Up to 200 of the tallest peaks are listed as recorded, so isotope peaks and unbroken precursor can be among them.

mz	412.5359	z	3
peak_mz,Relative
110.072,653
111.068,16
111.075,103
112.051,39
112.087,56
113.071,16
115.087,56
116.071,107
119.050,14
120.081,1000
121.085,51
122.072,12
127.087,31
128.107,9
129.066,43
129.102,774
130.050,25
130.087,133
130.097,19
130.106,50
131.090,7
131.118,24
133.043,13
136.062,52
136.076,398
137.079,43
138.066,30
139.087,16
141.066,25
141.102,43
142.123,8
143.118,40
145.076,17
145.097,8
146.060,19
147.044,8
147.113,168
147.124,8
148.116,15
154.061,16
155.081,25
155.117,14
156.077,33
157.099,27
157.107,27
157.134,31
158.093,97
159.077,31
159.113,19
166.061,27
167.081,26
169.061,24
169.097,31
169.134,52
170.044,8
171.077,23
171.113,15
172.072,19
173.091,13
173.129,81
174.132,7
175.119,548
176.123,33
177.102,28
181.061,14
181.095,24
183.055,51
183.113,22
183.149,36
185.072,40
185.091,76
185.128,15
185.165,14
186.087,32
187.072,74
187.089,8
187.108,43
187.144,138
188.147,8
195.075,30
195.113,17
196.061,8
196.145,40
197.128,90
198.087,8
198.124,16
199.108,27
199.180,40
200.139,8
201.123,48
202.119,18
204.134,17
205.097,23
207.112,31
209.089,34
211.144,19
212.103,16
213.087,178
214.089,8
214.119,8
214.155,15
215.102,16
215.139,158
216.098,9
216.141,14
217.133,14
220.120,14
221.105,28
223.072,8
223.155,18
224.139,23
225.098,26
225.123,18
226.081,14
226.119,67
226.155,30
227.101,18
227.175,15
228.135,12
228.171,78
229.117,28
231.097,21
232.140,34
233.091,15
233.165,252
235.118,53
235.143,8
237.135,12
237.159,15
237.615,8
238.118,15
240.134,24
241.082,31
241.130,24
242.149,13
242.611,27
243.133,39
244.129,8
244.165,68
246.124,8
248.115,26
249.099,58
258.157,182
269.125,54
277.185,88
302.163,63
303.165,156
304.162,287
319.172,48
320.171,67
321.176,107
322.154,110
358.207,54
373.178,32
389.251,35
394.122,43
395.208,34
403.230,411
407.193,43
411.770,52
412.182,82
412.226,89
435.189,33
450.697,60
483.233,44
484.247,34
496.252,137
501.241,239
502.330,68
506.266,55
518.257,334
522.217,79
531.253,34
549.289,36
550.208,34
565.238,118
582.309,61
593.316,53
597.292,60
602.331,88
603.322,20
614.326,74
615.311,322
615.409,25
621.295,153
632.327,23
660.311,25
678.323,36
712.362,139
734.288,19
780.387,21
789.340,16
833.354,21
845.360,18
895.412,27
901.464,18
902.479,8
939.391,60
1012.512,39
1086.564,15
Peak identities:
112.087  Imm-R-NH3
136.076  Imm-Y
137.079  Imm-Y M+1
157.107  y_1-H2O
158.093  y_1-NH3
175.119  y_1
176.123  y_1 M+1
202.119  y_3++
211.144  b_2-NH3
228.171  b_2
304.162  y_2
394.122  internal YDD
403.230  y_3
407.193  internal KYD
506.266  b_4
518.257  y_4
522.217  internal KYDD
615.311  y_5
621.295  b_5
845.360  y_7
Peptide call: VKYDDPDVER (confident, 99%)
PTMs: none
Formula: C53H82N14O20
Share of listed intensity explained: 24%
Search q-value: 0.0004
Observed mass: 1234.586 Da

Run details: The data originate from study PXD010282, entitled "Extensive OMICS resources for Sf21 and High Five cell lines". The study's record names Spodoptera frugiperda and Trichoplusia ni. Conditions of this sample: strain: Sf21; material: cells; extract: tryptic peptides, high pH reversed-phase prefractionated; method: MaxQuant Andromeda peak list, HCD FTMS. The peptides come from proteins digested with trypsin. Note that fragments of known charge are reported as if singly charged.